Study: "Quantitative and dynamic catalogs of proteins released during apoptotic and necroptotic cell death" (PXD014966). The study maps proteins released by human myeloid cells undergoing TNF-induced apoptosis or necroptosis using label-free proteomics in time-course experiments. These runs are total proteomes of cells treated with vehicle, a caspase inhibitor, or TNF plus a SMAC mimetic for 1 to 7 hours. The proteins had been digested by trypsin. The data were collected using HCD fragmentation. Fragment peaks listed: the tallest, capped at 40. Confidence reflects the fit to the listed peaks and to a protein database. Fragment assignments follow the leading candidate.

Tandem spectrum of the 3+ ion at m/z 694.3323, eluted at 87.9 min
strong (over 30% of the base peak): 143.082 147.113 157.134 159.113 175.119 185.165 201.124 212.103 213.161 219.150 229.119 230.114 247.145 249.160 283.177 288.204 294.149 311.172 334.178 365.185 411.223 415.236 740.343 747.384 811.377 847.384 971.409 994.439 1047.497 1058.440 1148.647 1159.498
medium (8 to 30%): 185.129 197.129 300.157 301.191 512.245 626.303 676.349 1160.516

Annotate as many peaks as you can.
147.11 [y1] | 294.15 [y2] | 365.19 [y3] | 626.30 [y5] | 740.34 [y6] | 811.38 [y7] | 971.41 [y8] | 1058.44 [y9] | 1159.50 [y10] | 143.08 [b2] | 230.11 [b3] | 747.38 [y7-CH4SO] | 994.44 [y9-CH4SO] | 212.10 [b3-H2O] | 311.17 [b4-H2O] | 334.18 [internal SVF]

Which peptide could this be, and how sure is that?
AASVFVLYATSC(+57.02)ANNFAM(+15.99)K
Est. probability: 99%

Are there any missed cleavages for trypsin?
Missed cleavages: none.

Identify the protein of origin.
DNA polymerase epsilon subunit 3 (POLE3, Q9NRF9), residues 40 to 58.